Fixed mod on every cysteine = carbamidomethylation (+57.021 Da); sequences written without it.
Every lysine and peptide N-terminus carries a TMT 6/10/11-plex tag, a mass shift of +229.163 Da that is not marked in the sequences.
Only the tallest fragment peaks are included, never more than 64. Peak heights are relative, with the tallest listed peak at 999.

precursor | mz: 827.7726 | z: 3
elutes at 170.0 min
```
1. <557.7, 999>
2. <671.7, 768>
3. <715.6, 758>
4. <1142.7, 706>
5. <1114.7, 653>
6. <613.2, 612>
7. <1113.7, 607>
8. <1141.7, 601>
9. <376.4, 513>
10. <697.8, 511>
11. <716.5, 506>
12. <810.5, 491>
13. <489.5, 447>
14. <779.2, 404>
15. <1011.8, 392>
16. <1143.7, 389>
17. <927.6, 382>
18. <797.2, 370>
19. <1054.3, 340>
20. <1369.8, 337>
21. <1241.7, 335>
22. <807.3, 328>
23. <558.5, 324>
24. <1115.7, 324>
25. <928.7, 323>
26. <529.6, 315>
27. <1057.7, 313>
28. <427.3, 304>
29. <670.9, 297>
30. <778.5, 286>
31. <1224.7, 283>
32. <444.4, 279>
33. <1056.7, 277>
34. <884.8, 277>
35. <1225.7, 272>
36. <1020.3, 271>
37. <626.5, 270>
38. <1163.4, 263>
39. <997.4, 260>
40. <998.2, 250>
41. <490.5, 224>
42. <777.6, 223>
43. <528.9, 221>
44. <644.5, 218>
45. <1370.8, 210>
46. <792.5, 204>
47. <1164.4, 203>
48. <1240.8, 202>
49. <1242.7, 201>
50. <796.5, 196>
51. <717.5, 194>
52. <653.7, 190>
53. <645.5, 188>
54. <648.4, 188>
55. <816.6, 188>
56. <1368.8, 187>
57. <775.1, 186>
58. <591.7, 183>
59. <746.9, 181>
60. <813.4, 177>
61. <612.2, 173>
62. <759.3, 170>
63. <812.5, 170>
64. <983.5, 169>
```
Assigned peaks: 376.4: y1 | 444.4: b2 | 489.5: y2 | 528.9: y6(2+) | 557.7: y12(3+) or y7(2+) | 626.5: y3 | 644.5: b4 | 670.9: y9(2+) | 715.6: b5 | 810.5: b14-18(2+) | 812.5: b6 | 927.6: b7 | 997.4: b16(2+) | 1056.7: y6 | 1113.7: y7 | 1141.7: b9 | 1224.7: y8-17 | 1225.7: y8-17 isotope | 1240.8: b10 | 1241.7: y8 | 1242.7: y8 isotope | 1368.8: b11
Proposed sequence: VDISAPDVDVQGPDW[Dioxidation]HLK
Chance of being right: 80%
Other possibilities: -

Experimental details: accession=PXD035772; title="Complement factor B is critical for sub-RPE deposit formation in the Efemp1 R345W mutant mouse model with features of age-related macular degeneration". Taxon: Mus musculus. The enzyme used for digestion was trypsin. Precursors were fragmented using CID; instrument: Orbitrap Fusion Lumos. Fragment masses are of low resolution, good to about 0.5 m/z.